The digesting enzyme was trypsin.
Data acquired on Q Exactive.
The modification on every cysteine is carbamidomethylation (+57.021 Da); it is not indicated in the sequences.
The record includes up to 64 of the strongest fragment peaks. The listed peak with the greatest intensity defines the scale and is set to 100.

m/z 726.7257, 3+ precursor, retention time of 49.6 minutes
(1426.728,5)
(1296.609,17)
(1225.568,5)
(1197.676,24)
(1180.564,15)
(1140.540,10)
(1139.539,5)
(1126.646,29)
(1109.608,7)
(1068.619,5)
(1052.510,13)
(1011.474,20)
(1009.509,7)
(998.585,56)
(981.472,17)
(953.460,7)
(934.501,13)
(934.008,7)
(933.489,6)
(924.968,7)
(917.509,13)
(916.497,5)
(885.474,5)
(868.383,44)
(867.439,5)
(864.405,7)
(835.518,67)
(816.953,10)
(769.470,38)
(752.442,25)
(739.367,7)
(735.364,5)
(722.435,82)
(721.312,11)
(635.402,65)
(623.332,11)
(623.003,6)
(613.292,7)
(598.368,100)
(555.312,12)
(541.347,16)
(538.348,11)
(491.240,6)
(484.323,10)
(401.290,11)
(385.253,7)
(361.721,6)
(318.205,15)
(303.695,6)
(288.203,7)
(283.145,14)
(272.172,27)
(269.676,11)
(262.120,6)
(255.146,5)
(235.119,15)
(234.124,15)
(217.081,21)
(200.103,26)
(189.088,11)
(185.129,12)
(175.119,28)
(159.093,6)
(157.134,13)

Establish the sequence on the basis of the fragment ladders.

Charge 3+ and m/z 726.7257 put the neutral mass of the precursor at 2177.155 Da.

y-ion ladder, read starting at the C-terminus, from H2O plus a proton (19.018):
y1 175.119: +156.101 = R
y2 288.203: +113.084 = L/I
y3 401.290: +113.087 = L/I
y4 538.348: +137.058 = H
y5 635.402: +97.054 = P
y6 722.435: +87.033 = S
y7 835.518: +113.083 = L/I
y8 998.585: +163.067 = Y
y9 1126.646: +128.061 = Q
y10 1197.676: +71.030 = A
What is left from the last y ion to MH+: 980.49 = a stretch of undetermined residues

b series, read from the N-terminus, beginning at a proton (1.007):
b2 262.120: +261.113 = tentatively F + N, order unknown
b 721.312: +459.192 = a stretch of undetermined residues
b 868.383: +147.071 = F
b 981.472: +113.089 = L/I
b 1052.510: +71.038 = A
b 1180.564: +128.054 = Q

The steps fix [261.113 Da][459.192 Da]FLAQYLSPHLLR, where a mass stands for residues that they leave open. Leu and Ile weigh the same, so both are written L.

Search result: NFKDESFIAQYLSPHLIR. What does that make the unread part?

261.113 Da is NF, whose residues add up to 261.111.
459.192 Da is KDES, whose residues add up to 459.197.
Its calculated mass is 2177.127 Da, and the precursor gives 2177.155.

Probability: 90%
Peak labels: 175.119: y1, 288.203: y2, 401.290: y3, 538.348: y4, 269.676: y4++, 635.402: y5, 318.205: y5++, 722.435: y6, 361.721: y6++, 835.518: y7, 998.585: y8, 1126.646: y9, 1197.676: y10, 262.120: b2, 721.312: b6, 868.383: b7, 981.472: b8, 491.240: b8++, 1052.510: b9, 1180.564: b10, 1109.608: y9-NH3, 555.312: y9-NH3++, 234.124: a2, 157.134: internal IA-CO, 185.129: internal IA, 189.088: internal ES-CO, 200.103: internal AQ, 217.081: internal ES, 235.119: internal PH